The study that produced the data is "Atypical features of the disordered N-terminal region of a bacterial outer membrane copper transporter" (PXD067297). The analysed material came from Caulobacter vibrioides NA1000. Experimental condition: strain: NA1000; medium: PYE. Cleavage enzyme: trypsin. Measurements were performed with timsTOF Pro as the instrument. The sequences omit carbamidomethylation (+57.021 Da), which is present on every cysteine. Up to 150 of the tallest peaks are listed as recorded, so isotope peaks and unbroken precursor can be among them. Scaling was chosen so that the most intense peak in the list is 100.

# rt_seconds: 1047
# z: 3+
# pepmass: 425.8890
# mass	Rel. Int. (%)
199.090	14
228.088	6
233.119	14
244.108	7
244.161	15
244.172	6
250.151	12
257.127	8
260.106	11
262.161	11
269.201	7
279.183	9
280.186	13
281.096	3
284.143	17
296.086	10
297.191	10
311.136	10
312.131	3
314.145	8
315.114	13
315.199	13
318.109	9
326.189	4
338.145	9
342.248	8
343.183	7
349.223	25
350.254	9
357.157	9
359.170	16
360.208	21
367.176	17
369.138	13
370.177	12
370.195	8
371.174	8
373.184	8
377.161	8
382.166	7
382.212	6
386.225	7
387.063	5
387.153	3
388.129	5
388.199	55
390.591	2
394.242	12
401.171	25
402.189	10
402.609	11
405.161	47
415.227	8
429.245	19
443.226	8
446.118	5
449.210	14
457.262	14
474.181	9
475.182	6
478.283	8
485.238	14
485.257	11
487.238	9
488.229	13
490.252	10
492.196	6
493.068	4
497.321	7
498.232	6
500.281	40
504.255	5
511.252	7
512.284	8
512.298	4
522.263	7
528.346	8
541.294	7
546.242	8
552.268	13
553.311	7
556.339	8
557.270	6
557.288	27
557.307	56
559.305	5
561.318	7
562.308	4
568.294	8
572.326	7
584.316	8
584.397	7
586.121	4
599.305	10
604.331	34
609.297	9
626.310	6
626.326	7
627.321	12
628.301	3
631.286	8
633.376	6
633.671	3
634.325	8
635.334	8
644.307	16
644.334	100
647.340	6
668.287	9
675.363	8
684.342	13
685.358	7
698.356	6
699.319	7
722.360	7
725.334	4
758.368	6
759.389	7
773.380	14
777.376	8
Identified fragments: 244.16 = y2, 297.19 = y3-H2O, 314.15 = int(GANA), 315.20 = y3, 357.16 = int(VCP), 360.21 = a3, 370.20 = b3-H2O, 371.17 = b3-NH3, 388.20 = b3, 405.16 = int(CPF), 429.25 = y4, 485.26 = b4, 500.28 = y5, 557.31 = y6, 626.33 = y7-H2O, 627.32 = y7-NH3, 644.33 = y7, 758.37 = b7-H2O, 773.38 = y8-H2O
Top candidate: KVCPFSGANAPK 99%
Chemical formula: C56H90N16O16S
Mass error: +0.8 ppm
Intensity explained: 33%
Bonds covered: 8 of 11
Measured neutral mass: 1274.645 Da